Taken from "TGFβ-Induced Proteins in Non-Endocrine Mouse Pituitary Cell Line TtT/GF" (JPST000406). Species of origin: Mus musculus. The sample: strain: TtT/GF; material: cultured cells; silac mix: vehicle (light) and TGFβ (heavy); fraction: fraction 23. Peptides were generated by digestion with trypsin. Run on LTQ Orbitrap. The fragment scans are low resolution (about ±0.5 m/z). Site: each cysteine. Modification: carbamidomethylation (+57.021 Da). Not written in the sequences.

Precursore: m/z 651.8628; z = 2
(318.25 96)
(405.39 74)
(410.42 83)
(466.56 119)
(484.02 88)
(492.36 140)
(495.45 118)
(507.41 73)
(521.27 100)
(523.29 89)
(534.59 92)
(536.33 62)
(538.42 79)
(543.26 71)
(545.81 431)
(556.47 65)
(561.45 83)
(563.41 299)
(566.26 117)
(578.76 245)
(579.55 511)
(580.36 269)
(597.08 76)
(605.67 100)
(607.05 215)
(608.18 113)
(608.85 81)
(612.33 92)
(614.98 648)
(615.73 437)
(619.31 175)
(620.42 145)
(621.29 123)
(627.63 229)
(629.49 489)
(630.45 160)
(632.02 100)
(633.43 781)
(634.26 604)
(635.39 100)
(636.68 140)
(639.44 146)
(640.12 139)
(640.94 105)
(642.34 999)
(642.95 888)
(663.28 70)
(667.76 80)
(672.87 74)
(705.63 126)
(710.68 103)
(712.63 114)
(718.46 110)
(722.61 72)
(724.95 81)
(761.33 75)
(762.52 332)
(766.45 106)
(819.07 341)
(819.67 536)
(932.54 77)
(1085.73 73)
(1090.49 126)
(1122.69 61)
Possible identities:
1) VLTGLGGAAASSHR(+6)	very strong
Formula: C48[13C]6H93N19O18
Bond coverage: 11 of 13
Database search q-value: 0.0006
Protein's organism: Mus musculus
Assignments: 318.25 = y2, 405.39 = y3, 492.36 = y4, 563.41 = y5, 705.63 = y7, 762.52 = y8, 819.67 = y9, 410.42 = y9++, 932.54 = y10, 495.45 = y11++, 1090.49 = y12, 545.81 = y12++, 1122.69 = b13, 523.29 = b6-H2O, 722.61 = b9-H2O, 642.95 = precursor-H2O++